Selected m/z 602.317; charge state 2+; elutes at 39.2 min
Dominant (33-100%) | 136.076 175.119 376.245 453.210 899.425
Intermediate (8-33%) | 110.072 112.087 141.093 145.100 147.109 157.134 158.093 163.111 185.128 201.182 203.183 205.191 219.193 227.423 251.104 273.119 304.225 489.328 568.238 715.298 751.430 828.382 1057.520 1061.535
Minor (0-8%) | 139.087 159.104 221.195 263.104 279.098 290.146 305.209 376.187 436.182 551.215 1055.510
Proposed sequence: (+304.21)-ALFDYDR
Assignment confidence: near certain, 99%
Lower-ranked matches: n/a
Modified residues: an iTRAQ 8-plex tag on the N-terminus
Formula: C48[13C]7H82N13[15N]O16
Cleavages seen: 6 of 6
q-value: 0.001
Peak assignments: 112.087 [immonium R-NH3], 136.076 [immonium Y], 158.093 [y1-NH3], 175.119 [y1], 251.104 [DY-CO internal], 263.104 [FD internal], 273.119 [y2-NH3], 279.098 [DY internal], 290.146 [y2], 376.187 [LFD internal], 376.245 [b1], 436.182 [y3-NH3], 453.210 [y3], 489.328 [b2], 551.215 [y4-NH3], 568.238 [y4], 715.298 [y5], 751.430 [b4], 828.382 [y6]

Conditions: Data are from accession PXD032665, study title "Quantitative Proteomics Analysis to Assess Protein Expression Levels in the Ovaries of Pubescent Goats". Taxon: Capra hircus. Experimental condition: strain: Anhui white goat; material: ovary; itraq mix: prepubertal and pubertal ovaries. Proteolytic enzyme: trypsin. Instrument: Q Exactive HF.